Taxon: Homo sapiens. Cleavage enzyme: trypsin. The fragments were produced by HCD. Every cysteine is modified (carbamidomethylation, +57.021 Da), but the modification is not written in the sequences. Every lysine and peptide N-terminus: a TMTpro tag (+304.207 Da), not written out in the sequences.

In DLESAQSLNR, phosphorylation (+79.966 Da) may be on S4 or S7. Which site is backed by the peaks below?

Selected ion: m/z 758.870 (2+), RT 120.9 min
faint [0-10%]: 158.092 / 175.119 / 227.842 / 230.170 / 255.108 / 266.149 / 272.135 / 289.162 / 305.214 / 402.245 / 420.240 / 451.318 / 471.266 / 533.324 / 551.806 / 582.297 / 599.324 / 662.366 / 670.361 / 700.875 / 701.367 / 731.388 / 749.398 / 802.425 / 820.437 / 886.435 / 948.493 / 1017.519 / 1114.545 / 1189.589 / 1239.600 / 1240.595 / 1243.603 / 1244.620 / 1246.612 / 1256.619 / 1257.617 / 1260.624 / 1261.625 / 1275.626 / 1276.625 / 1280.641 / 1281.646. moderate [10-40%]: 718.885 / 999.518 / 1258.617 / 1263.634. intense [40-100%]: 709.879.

The peptide is DLESAQS[Phospho]LNR; the site is S7. The ion evidence from b4 at 749.398, b5 at 820.437 and b6 at 948.493 matches a modified S7 and not a modification on S4.

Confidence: 0.99
Annotated peaks:
parent-H3PO4++	709.879
y9-H3PO4	999.518
y1	175.119
b1	420.240
b3	662.366
b4	749.398
y3	402.245
b7-H3PO4	1017.519
y2-NH3	272.135
b5	820.437
y2	289.162
b6	948.493
y1-NH3	158.092
b2	533.324
y6-H3PO4	670.361
y8-H3PO4	886.435
y4-H3PO4	471.266
b4-H2O	731.388
whole tag	305.214
b5-H2O	802.425
y5-H3PO4	599.324